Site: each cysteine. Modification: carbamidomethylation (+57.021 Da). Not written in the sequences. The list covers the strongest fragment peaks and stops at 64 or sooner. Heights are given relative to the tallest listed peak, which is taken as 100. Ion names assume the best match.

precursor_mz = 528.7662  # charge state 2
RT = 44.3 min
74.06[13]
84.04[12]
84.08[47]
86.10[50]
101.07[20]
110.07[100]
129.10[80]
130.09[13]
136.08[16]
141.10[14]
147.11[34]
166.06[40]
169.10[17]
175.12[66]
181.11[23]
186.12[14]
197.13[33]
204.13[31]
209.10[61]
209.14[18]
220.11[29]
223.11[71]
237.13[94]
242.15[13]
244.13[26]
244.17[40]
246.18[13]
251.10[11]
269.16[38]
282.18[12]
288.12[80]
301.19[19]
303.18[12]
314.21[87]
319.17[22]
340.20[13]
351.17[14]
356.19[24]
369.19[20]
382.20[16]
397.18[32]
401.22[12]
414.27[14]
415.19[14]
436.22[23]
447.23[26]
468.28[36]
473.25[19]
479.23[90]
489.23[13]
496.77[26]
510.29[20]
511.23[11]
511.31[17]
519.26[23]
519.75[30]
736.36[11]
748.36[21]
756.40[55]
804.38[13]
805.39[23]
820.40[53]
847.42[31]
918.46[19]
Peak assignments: 175.12 -> y1 +R | 820.40 -> y7 | 479.23 -> y8++ +H | 237.13 -> b2 +VH | 351.17 -> b3 +N | 756.40 -> y7-CH4SO | 447.23 -> y8-CH4SO++ | 209.14 -> a2 | 496.77 -> precursor-CH4SO++ | 84.04 -> immonium E-H2O | 110.07 -> immonium H
Candidate: VHNM(ox)VVGER [99%]
Formula: C43H73N15O14S; Monoisotopic mass: 1055.5182 Da; Precursor error: -0.3 ppm; Share of listed intensity explained: 28%; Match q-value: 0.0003; Observed mass: 1055.518 Da; Order not shown by the fragments: M4-E8

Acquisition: The sample: organism: Synechococcus; treatment: cyanophage infection. Protease used: trypsin. The instrument was Q Exactive, and the fragmentation method was HCD.